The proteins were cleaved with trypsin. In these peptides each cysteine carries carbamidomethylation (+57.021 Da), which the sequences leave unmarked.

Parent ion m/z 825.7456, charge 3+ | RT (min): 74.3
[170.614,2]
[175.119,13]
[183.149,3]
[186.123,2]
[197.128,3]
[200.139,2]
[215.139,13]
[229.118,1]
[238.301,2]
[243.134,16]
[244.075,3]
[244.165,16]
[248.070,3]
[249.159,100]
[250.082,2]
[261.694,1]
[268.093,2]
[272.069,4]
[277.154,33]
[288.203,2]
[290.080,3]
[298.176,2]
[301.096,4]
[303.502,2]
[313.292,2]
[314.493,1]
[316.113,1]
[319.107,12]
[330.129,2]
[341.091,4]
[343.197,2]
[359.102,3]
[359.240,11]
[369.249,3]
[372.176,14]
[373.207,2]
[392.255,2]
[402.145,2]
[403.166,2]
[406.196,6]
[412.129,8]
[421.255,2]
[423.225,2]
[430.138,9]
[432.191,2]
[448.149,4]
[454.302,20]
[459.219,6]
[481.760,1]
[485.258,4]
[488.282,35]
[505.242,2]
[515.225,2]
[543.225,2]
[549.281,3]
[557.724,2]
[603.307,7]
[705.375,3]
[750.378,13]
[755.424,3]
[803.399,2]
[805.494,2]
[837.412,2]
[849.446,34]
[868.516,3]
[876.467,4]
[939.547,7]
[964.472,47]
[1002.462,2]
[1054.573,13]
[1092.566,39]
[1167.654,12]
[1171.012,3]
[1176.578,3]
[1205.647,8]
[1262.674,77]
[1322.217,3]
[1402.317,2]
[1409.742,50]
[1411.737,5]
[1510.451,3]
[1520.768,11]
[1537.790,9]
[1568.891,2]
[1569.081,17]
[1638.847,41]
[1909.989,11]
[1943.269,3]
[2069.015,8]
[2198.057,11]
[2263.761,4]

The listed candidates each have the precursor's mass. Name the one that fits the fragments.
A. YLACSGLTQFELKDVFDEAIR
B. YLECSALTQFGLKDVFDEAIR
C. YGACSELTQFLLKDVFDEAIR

Which one? B, YLECSALTQFGLKDVFDEAIR.

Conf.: secure
Fragment assignments:
mz,ion
249.159,a2
1262.674,y11
1409.742,y12
964.472,y8
1638.847,y14
1092.566,y9
488.282,y4
849.446,y7
277.154,b2
215.139,internal LT
175.119,y1
750.378,y6
319.107,internal CSA
1520.768,y13-NH3
359.240,y3
1909.989,y17
1537.790,y13
1205.647,y10
603.307,y5
406.196,b3
876.467,y15++
448.149,internal ECSA
301.096,internal CSA-H2O
272.069,internal EC-H2O
290.080,internal EC
705.375,y12++
197.128,internal LT-H2O
248.070,internal CS
432.191,internal CSAL
288.203,y2
373.207,internal SALT
403.166,internal LEC
343.197,internal LTQ
316.113,internal DEA
Further peaks fit a co-eluting peptide: IEELLDAIDSVPLPK [z=2] - b2 243.134, y2 244.165, b3 372.176, y4 454.302, b4 485.258, y7 755.424, y8 868.516, y9 939.547, y10 1054.573, y11 1167.654